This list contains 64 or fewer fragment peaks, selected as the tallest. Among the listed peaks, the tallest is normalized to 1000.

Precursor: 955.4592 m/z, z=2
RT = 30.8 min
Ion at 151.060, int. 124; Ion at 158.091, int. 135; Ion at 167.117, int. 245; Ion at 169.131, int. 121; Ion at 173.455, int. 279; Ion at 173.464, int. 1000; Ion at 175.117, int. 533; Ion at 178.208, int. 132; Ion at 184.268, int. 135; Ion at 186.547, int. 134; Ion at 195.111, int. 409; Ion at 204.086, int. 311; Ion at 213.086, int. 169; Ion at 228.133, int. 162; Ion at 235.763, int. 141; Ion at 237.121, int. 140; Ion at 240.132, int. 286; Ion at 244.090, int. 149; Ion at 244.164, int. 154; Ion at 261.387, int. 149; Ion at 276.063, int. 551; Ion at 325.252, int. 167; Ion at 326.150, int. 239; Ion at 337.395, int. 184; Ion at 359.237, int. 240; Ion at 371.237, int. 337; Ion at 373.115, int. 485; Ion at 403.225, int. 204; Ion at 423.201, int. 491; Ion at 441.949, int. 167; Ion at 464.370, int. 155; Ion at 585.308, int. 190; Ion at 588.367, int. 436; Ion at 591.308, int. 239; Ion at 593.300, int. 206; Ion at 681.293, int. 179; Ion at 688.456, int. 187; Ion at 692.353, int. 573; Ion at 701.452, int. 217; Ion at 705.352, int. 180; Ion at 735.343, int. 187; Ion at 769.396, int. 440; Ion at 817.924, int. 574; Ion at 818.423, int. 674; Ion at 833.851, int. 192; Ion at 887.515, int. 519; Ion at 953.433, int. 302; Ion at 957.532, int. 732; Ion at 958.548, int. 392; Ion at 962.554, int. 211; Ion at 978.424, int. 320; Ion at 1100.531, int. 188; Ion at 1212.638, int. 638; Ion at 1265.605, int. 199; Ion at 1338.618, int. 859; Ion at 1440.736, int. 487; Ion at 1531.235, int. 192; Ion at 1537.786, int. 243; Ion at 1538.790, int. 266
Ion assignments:
175.117  y_1 +R
371.237  y_3 +PV
1212.638  y_11
1440.736  y_13 +PM
1537.786  y_14 +P
769.396  y_14++
817.924  y_15++ +P
276.063  b_2 +C[+57.0215]D
373.115  b_3 +P
158.091  y_1-NH3
326.150  int PPM
423.201  int PPPM
818.423  y_15++ isotope
1538.790  y_14 isotope
ID: C[+57.0215]DPPPMPTC[+57.0215]ANGLKPVR
Reliability: very likely, 90%
Could also be: none found
PTMs: carbamidomethylation on C1 and carbamidomethylation on C9
Formula: C80H132N24O24S3
Theoretical neutral mass: 1908.9008 Da
Bond coverage: 6 of 16
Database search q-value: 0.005
Order not shown by the fragments: C1-D2, P5-M6, P7-K14, P15-V16

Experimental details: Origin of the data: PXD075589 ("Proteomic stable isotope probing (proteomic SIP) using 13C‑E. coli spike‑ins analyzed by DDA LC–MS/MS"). Sample details: organism: mouse gut microbiome with Escherichia coli spike-in; material: feces peptides spiked with E. coli peptides; treatment: 13C-labeled E. coli peptide spike-in; dose: 50 atom% 13C. The digestion used trypsin. The instrument was Orbitrap Fusion, and the fragmentation method was HCD.